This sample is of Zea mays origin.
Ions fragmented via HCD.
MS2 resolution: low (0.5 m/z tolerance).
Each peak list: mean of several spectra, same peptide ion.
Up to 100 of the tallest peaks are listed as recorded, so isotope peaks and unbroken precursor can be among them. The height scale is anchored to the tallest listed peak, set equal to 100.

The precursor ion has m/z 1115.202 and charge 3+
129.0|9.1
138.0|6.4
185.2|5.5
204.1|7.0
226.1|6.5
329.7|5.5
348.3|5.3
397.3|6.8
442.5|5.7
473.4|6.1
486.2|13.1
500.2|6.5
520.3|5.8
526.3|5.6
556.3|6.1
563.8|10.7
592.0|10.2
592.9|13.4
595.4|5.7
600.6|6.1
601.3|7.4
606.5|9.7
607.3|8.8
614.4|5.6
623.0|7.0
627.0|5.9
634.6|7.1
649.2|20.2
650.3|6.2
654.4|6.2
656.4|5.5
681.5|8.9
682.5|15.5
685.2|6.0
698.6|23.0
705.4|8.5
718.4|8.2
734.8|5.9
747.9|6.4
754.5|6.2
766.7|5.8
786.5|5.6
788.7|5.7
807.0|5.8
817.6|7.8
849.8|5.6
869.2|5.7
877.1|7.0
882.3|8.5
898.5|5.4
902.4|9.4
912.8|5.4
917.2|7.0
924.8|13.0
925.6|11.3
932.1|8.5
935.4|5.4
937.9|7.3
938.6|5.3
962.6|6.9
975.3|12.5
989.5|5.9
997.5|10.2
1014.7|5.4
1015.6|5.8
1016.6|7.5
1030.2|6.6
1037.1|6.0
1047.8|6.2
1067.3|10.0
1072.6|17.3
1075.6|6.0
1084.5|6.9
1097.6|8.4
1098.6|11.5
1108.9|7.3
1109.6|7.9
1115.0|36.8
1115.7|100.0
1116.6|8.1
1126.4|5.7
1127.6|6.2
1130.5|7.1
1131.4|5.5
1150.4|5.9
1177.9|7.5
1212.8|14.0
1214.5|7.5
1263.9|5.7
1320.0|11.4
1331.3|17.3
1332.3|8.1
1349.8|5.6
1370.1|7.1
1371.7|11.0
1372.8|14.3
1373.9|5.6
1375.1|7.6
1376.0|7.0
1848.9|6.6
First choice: ALMAAHSPPLHGLVVPSEDAHQ(+0.98)SEYVSEQDK
P(correct): 85%
Competing matches: ALMAAHSPPLHGLVVPSEDAHQSEYVSEQ(+0.98)DK [10%]
The fragments leave the site open.
Modified residues: deamidation on Q22; Chemical formula: C145H223N39O50S; Share of listed intensity explained: 19%; Order not shown by the fragments: A1-L2, M3-H6, P8-L10, H11-L13, S17-Q22, E24-Y25, S27-K31
Peak assignments for the leading candidate: b2 = 185.2, b6 = 595.4, y5 = 606.5, b13 2+ = 649.2, a7 = 654.4, b7 = 682.5, b14 2+ = 698.6, y6 = 705.4, b15 2+ = 747.9, b22 3+ = 754.5, y15 2+ = 877.1, y17 2+ = 975.3, b10 = 989.5, y8 = 997.5, y18-H2O 2+ = 1015.6, y9 = 1084.5, b22 2+ = 1130.5, b26 2+ = 1370.1, y25 2+ = 1375.1